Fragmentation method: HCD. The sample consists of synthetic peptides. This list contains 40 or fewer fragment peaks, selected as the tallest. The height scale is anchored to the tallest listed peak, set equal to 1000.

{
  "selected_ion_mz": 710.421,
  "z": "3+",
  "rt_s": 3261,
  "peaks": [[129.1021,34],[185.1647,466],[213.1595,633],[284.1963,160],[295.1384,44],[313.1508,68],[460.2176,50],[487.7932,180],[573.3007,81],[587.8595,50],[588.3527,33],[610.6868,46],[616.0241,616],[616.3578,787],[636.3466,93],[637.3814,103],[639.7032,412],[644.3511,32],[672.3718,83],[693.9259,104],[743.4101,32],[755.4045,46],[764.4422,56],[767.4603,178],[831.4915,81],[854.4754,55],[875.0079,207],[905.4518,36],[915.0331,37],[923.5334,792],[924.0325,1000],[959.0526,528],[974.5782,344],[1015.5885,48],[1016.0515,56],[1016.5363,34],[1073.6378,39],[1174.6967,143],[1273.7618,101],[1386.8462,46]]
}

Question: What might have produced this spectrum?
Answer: VLAPSQFLVTVPIKGLAGYR (confidence 0.99)

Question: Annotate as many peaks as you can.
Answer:
a2+: 185.1647
b2+: 213.1595
b3+: 284.1963
internal-PSQ-H2O: 295.1384
internal-PSQ: 313.1508
internal-PSQF: 460.2176
y9++: 487.7932
internal-PSQFL: 573.3007
y17+++: 616.0241
y17+++ M+1: 616.3578
y6+: 636.3466
y12++: 637.3814
y18+++: 639.7032
internal-PSQFLV: 672.3718
y13++: 693.9259
b7+: 743.4101
y7+: 764.4422
y14++: 767.4603
y15++: 831.4915
y16++: 875.0079
y17++: 923.5334
y17++ M+1: 924.0325
y18++: 959.0526
y9+: 974.5782
y19++: 1015.5885
y10+: 1073.6378
y11+: 1174.6967
y12+: 1273.7618
y13+: 1386.8462